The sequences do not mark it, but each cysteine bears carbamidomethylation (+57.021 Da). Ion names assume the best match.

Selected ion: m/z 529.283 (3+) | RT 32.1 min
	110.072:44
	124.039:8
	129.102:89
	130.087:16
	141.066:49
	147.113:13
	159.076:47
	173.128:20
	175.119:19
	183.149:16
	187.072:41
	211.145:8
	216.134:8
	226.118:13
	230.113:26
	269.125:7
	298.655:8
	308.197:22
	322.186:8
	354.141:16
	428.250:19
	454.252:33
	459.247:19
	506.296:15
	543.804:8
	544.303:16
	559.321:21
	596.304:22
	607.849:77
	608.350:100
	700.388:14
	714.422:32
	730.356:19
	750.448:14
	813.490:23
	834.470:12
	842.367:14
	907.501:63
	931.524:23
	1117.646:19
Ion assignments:
  147.113 y1 +K
  428.250 y4 +PPS
  907.501 y8
  454.252 y8²⁺
  1117.646 y10 +PL
  559.321 y10²⁺
  607.849 y11²⁺ +P
  700.388 y14²⁺ +GGA
  187.072 b2 +GE
  129.102 y1-H2O
  130.087 y1-NH3
  216.134 y2-H2O
  354.141 b5-H2O
  159.076 a2
  226.118 int. GAP
  308.197 int. PPL
  608.350 y11²⁺+i
Assignment: GEGGAPPLPPREPPSK [0.90]
Modifications: none
Calculated mass: 1584.8260 Da
Matched intensity: 59%
Backbone bonds with an ion: 6 of 15
Protein: Zinc finger protein 516 (ZNF516, Q92618)

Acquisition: The sample derives from Homo sapiens. Protease: trypsin. The fragments were produced by HCD.